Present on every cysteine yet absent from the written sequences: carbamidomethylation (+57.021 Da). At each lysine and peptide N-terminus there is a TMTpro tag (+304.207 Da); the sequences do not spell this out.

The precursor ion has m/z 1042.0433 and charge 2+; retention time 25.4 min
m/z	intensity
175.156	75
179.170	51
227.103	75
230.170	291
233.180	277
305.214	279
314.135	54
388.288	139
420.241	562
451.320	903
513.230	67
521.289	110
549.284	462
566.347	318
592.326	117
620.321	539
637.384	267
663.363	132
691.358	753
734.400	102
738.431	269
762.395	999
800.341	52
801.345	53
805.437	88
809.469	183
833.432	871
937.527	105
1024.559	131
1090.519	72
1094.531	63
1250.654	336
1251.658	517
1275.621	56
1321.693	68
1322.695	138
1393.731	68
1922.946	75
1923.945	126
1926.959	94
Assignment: DEAAAAPESGAATADK - 99%
Molecular formula: C75[13C]14H145N19[15N]4O33; Backbone bonds with an ion: 13 of 15; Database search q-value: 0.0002; Protein match: Myristoylated alanine-rich C-kinase substrate (Marcks, F1LMW7); Protein's organism: Rattus norvegicus; Residues the ladder does not order: P7-E8, G10-A11
Annotation: {"internal PE": 227.103, "cleaved tag": 305.214, "internal PES": 314.135, "b1": 420.241, "y1": 451.320, "internal PESGAA": 513.230, "a2": 521.289, "b2": 549.284, "y2": 566.347, "a3": 592.326, "b3": 620.321, "y3": 637.384, "a4": 663.363, "b4": 691.358, "a5": 734.400, "y4": 738.431, "b5": 762.395, "a6": 805.437, "y5": 809.469, "b6": 833.432, "y7": 937.527, "y8": 1024.559, "y10": 1250.654, "y10 iso1": 1251.658, "y11": 1321.693}

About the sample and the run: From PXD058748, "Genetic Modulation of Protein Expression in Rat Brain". Source organism: Rattus norvegicus. Sample conditions: material: whole brain. Proteins were cut into peptides with trypsin. Recorded with HCD fragmentation (instrument: Orbitrap Fusion).